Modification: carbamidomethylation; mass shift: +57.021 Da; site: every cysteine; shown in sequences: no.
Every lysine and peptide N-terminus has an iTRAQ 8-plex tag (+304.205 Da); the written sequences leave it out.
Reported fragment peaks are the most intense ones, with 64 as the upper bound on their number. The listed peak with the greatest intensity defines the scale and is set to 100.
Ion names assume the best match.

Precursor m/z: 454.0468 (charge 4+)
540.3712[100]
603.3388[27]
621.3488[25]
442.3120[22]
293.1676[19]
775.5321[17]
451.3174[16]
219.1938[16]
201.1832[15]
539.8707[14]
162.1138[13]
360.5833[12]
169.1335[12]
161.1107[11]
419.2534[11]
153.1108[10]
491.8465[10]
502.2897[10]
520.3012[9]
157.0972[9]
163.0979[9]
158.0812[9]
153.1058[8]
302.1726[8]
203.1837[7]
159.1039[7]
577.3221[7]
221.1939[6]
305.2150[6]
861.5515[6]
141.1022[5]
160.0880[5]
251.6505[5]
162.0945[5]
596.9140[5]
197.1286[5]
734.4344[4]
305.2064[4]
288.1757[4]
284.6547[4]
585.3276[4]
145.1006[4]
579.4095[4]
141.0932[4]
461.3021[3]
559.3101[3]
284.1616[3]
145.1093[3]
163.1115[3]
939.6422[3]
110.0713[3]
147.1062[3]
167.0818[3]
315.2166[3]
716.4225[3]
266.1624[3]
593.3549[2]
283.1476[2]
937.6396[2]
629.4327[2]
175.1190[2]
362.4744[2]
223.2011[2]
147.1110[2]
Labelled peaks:
y1 +K	451.3174
y2(2+) +K	442.3120
y3(2+) +V	491.8465
y4(2+) +P	540.3712
y4(3+)	360.5833
y5(2+) +I	596.9140
b1 +N	419.2534
b2 +T	520.3012
b3 +T	621.3488
b4 +I	734.4344
b2-H2O	502.2897
b3-H2O	603.3388
b4-H2O	716.4225
a3	593.3549
internal-PV-CO	169.1335
internal-PV	197.1286
internal-PVK	629.4327
intact tag	305.2150
Top candidate: NTTIPVKK, 0.99
Elemental formula: C61[13C]21H145N20[15N]3O21 | Precursor mass error: -1.1 ppm | Backbone bonds with an ion: 7 of 7 | Measured neutral mass: 1812.158 Da

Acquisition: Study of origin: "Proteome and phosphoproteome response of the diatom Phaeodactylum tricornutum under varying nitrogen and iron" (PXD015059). This one is from Phaeodactylum tricornutum. Experimental condition: material: cells; fraction: fraction 1. Spectra from LTQ Orbitrap Velos.